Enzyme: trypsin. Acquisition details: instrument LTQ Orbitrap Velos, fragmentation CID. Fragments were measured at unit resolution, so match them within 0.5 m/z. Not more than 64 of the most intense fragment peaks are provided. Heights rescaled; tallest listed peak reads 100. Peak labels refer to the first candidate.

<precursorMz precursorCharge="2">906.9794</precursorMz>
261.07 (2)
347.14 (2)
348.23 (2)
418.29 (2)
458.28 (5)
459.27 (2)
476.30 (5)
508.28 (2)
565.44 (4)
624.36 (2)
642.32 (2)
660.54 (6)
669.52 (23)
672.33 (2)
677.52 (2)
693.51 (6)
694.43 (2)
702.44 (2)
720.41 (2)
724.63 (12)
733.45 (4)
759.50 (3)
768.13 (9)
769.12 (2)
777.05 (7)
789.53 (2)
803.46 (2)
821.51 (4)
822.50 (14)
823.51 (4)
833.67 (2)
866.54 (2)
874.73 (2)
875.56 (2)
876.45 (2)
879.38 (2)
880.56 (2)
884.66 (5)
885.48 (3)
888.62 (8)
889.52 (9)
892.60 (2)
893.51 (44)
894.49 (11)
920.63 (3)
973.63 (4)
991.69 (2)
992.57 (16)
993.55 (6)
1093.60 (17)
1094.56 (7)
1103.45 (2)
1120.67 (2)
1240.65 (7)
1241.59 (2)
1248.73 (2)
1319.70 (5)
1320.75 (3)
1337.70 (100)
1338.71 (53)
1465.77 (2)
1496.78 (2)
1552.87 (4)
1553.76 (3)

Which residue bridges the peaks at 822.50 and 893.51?
The gap amounts to 71.01; the matching residue is alanine (A) at residue mass 71.04.

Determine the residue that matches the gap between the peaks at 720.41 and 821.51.
The residue mass of threonine (T) is 101.05, which matches the gap of 101.10.

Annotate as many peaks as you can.
418.29 y(4), 565.44 y(5) +F, 693.51 y(6) +Q, 822.50 y(7) +E, 893.51 y(8) +A, 992.57 y(9) +V, 1093.60 y(10) +T, 1240.65 y(11) +F, 1337.70 y(12) +P, 669.52 y(12)^2, 733.45 y(13)^2 +Q, 1552.87 y(14) +S, 777.05 y(14)^2, 833.67 y(15)^2 +L, 261.07 b(2) +FL, 348.23 b(3) +S, 476.30 b(4) +Q, 720.41 b(6) +PF, 821.51 b(7) +T, 920.63 b(8) +V, 991.69 b(9) +A, 1120.67 b(10) +E, 1248.73 b(11) +Q, 1496.78 b(13) +FT, 1553.76 b(14) +G, 875.56 y(8)-H2O, 1319.70 y(12)-H2O, 724.63 y(13)-H2O^2, 768.13 y(14)-H2O^2, 458.28 b(4)-H2O, 702.44 b(6)-H2O, 803.46 b(7)-H2O, 973.63 b(9)-H2O, 892.60 a(8), 694.43 y(6) 13C, 823.51 y(7) 13C, 894.49 y(8) 13C, 993.55 y(9) 13C, 1094.56 y(10) 13C, 1241.59 y(11) 13C, 1338.71 y(12) 13C

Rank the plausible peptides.
FLSQPFTVAEQFTGLK (prob. 0.99)

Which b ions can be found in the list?
b2, b3, b4, b6, b7, b8, b9, b10, b11, b13 and b14.